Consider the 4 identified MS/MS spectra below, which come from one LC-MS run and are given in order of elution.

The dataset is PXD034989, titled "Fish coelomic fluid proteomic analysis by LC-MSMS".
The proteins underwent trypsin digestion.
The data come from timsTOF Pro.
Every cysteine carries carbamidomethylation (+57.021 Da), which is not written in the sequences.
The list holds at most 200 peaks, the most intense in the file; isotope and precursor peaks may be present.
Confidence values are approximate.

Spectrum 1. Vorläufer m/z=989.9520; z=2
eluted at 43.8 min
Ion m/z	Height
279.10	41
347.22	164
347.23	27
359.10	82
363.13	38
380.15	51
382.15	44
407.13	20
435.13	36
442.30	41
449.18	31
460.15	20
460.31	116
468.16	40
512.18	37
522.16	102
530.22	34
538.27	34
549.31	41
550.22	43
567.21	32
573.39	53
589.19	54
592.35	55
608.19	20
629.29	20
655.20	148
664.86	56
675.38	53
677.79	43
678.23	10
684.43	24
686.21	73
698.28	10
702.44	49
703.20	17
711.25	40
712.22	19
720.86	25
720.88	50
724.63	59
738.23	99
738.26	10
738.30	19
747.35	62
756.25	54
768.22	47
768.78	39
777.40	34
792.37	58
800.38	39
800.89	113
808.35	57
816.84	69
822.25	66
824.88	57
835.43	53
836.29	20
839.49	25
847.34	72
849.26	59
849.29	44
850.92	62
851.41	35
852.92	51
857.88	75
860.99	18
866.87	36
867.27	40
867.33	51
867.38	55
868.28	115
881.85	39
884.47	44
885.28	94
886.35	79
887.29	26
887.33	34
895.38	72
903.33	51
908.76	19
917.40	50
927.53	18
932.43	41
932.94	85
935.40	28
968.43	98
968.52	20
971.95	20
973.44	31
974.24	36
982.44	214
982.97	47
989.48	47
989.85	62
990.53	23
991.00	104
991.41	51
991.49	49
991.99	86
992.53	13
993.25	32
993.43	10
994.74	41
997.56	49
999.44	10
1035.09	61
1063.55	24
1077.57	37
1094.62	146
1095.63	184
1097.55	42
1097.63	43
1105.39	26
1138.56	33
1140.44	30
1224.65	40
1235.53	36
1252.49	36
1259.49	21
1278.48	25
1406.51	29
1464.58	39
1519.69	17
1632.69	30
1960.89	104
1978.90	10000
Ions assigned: b2 (279.10); y3 (347.22); y4-H2O (442.30); y4 (460.31); b4-H2O (522.16); y5 (573.39); b5 (655.20); y6-H2O (684.43); y6 (702.44); b6-H2O (738.23); b6 (756.25); y14^2 (800.38); b14^2 (816.84); y7 (839.49); y15^2 (850.92); b7-H2O (867.27); b7 (885.28); y16^2 (932.43); y16^2 M+1 (932.94); y9 (997.56); y10 (1094.62); y10 M+1 (1095.63); b11-H2O (1259.49); b12 (1406.51); b14 (1632.69); precursor (1978.90)
Putative IDs:
1) DYTCDTEPASHEILVTK (90%)
Mods: only the fixed ones

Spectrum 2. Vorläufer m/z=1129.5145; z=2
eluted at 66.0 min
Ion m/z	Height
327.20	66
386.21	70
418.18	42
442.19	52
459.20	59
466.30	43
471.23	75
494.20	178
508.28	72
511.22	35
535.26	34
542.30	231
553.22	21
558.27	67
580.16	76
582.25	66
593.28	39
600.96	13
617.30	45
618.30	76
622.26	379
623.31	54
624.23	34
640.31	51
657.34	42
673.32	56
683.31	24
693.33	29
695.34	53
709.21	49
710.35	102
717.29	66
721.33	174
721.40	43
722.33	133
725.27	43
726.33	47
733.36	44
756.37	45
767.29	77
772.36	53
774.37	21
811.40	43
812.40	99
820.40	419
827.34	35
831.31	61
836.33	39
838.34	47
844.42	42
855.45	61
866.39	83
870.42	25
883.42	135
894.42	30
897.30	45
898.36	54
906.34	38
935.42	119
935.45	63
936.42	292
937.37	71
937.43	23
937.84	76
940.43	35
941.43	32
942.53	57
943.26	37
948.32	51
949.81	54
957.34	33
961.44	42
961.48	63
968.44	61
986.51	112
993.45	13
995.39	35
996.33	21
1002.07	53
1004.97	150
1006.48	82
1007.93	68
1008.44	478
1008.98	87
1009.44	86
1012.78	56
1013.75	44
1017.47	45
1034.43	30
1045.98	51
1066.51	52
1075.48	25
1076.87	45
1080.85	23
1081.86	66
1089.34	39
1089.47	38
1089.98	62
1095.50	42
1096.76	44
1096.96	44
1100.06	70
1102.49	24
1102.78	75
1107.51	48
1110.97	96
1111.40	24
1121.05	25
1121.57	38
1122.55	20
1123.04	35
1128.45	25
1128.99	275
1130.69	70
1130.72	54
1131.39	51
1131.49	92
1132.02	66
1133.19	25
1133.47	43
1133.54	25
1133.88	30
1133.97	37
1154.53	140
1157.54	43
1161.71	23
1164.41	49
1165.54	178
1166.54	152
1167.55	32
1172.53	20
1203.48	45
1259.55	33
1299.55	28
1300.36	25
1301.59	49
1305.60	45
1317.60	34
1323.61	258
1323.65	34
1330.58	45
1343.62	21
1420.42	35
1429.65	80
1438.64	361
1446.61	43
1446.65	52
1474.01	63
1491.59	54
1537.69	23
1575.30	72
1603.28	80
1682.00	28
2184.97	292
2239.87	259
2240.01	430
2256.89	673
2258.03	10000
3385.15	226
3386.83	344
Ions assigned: b4 (494.20); y4 (508.28); b5 (622.26); y5 (623.31); y6-NH3 (693.33); y6 (710.35); b6 (721.33); b6 M+1 (722.33); y7 (811.40); b7 (820.40); b8 (935.42); y8 (940.43); y8 M+1 (941.43); b10-H2O (1075.48); y10 (1165.54); y10 M+1 (1166.54); y10 M+2 (1167.55); b11-H2O (1172.53); b12-NH3 (1301.59); y12-H2O (1305.60); y12 (1323.61); b13-H2O (1429.65); y13 (1438.64); y14 (1537.69); precursor (2258.03)
Putative IDs:
1) YSGWQVVDGTPQETSDGLYR (90%)
Mods: none

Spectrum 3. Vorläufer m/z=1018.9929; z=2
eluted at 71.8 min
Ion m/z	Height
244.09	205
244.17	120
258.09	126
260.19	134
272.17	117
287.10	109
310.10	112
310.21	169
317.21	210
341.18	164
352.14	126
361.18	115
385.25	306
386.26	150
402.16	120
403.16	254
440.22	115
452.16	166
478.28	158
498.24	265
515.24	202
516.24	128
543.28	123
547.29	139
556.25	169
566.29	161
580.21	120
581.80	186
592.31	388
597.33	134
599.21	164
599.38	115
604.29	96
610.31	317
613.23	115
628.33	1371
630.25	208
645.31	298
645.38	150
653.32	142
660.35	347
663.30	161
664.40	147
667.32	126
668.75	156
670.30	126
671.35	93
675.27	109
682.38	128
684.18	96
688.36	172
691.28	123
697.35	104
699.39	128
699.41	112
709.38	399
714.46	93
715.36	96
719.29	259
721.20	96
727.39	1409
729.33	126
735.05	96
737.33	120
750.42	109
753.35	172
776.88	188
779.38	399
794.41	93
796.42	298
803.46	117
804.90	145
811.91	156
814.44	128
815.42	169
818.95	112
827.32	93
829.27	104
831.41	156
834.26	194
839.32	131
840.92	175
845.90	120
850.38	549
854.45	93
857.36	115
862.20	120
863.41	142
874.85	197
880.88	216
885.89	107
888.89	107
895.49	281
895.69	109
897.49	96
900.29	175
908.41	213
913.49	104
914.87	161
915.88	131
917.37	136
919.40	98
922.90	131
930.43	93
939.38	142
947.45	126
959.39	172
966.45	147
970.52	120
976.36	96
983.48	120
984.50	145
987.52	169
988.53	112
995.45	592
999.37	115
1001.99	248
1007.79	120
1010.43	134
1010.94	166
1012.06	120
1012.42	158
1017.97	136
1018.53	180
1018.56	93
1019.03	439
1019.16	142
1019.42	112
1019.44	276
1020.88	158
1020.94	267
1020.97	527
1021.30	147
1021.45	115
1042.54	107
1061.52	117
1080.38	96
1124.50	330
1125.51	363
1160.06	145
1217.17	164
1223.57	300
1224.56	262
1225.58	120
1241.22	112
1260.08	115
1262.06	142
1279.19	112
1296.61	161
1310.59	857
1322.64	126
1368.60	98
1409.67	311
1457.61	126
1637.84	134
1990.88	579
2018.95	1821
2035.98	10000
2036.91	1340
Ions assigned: b4 (402.16); y9^2 (498.24); b5 (515.24); b6-H2O (610.31); b6 (628.33); b7-H2O (709.38); b7 (727.39); y7 (779.38); b8-H2O (796.42); b8 (814.44); b9-H2O (895.49); y8 (908.41); b9 (913.49); y9 (995.45); b10 (1042.54); y10 (1124.50); y11 (1223.57); y12 (1310.59); y13 (1409.67)
Putative IDs:
1) GTQDLLVSVESETSDSELK (99%)
Mods: none

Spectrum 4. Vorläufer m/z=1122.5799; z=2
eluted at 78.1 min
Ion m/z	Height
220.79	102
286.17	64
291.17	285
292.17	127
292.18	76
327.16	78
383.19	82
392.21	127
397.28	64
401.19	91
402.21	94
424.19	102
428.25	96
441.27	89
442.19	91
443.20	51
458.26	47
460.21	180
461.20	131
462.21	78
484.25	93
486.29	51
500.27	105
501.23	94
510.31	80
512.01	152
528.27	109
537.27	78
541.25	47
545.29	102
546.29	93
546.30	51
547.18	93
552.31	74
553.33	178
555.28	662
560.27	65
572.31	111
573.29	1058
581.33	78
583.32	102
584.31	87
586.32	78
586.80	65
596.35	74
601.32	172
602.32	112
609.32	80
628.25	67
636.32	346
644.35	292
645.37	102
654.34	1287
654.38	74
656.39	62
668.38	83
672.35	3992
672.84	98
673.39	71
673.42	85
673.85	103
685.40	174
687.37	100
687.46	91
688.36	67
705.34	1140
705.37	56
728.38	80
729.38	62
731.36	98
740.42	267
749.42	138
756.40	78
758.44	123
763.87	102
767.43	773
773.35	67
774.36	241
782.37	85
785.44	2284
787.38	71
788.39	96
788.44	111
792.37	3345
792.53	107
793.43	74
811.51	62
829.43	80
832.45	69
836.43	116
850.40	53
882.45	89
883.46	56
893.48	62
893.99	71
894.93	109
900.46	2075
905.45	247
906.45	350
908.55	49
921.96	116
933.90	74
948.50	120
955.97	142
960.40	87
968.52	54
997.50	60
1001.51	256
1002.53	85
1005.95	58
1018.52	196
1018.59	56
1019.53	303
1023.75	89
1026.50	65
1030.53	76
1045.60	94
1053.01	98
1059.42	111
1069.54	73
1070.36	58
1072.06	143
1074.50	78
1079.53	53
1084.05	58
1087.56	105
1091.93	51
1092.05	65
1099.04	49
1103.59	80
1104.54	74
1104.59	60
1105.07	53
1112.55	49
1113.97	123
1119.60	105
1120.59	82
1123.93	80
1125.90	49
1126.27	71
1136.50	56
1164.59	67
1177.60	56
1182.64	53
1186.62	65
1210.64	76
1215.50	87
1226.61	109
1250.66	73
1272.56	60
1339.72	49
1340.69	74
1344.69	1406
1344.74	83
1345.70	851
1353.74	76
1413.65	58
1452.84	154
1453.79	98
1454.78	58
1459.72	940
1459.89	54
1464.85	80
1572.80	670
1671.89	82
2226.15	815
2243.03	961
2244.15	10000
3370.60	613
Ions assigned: y3 (291.17); internal PQT (327.16); y4 (392.21); b5-H2O (442.19); b5-H2O M+1 (443.20); b5 (460.21); a6 (545.29); internal PQTLI (553.33); b6-H2O (555.28); b6 (573.29); a7 (644.35); b7-H2O (654.34); b7 (672.35); y13^2 (672.84); y7 (705.34); b8-H2O (767.43); y8-H2O (774.36); b8 (785.44); y8 (792.37); y16^2 (836.43); b9-H2O (882.45); b9-H2O M+1 (883.46); b9 (900.46); y9 (905.45); y18-H2O^2 (948.50); b10 (997.50); y10-NH3 (1001.51); y10 (1018.52); y11 (1119.60); y11 M+1 (1120.59); b12 (1226.61); b13 (1339.72); y13 (1344.69); y13 M+1 (1345.70); y14 (1459.72); y15 (1572.80); y16 (1671.89); precursor (2244.15)
Putative IDs:
1) ATASELVIDPQTLISPSETGSK (99%)
Mods: none